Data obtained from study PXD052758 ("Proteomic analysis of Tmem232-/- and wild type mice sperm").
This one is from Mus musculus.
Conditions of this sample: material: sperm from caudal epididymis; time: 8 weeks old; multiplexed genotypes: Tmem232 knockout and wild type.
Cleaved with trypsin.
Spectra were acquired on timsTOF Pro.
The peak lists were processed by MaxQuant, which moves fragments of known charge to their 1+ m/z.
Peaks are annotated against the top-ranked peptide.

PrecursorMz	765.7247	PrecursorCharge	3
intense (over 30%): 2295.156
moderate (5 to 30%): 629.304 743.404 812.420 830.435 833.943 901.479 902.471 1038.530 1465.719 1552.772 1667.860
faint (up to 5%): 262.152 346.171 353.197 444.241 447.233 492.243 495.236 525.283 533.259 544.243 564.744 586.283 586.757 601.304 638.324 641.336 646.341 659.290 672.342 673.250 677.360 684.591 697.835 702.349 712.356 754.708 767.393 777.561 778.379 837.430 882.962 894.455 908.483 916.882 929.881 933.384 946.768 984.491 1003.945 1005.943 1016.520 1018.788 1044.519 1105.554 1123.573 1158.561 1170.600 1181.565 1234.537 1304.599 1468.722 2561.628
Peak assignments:
262.152: y_2
533.259: y_5
646.341: y_6
743.404: y_7
830.435: y_8
901.479: y_9
1038.530: y_10
833.943: y_16++
902.471: y_17++
492.243: b_5
629.304: b_6
1158.561: b_11
697.835: b_13++
1465.719: b_14
1552.772: b_15
812.420: y_8-H2O
2295.156: precursor
Candidate peptides:
  YGGTLHPPFSTVHASPLAAESR | very likely, 90%
Elemental formula: C103H155N29O31 | Calculated monoisotopic mass: 2294.1444 Da | Precursor error: +3.4 ppm | Matched intensity: 66% | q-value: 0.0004 | Protein match: EF-hand domain-containing family member B (Efhb, Q8CDU5) | Position in protein: 142-163 | Neutral mass: 2294.152 Da | Order not shown by the fragments: Y1-L5, P7-T11, A18-E20, S21-R22